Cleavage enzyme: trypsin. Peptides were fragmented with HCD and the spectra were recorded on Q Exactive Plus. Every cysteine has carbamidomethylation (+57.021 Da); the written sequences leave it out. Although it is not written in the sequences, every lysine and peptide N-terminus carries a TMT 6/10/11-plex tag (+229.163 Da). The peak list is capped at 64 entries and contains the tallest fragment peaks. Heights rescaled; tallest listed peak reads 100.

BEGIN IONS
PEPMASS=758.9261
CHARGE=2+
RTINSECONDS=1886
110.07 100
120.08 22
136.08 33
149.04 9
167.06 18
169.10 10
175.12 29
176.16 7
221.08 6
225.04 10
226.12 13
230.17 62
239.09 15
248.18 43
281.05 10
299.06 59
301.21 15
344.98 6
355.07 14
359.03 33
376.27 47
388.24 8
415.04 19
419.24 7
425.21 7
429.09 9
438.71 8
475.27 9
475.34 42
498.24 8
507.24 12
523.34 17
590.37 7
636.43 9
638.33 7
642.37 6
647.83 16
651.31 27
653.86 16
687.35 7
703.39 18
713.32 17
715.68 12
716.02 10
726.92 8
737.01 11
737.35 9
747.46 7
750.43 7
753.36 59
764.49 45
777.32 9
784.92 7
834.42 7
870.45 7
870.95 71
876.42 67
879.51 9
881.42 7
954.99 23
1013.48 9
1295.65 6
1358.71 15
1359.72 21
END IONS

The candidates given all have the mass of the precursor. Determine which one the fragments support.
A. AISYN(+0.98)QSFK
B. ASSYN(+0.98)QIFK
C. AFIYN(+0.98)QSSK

Best fit: B
The b and y ion matches total 3 for A, 11 for B and 2 for C.

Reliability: confident
Fragment ions: 230.17 [tag ion], 753.36 [b5], 376.27 [y1], 764.49 [y4], 136.08 [imm. Y], 120.08 [imm. F], 523.34 [y2], 301.21 [b1], 879.51 [y5], 475.27 [b3], 636.43 [y3], 388.24 [b2], 747.46 [y4-NH3], 638.33 [b4], 881.42 [b6]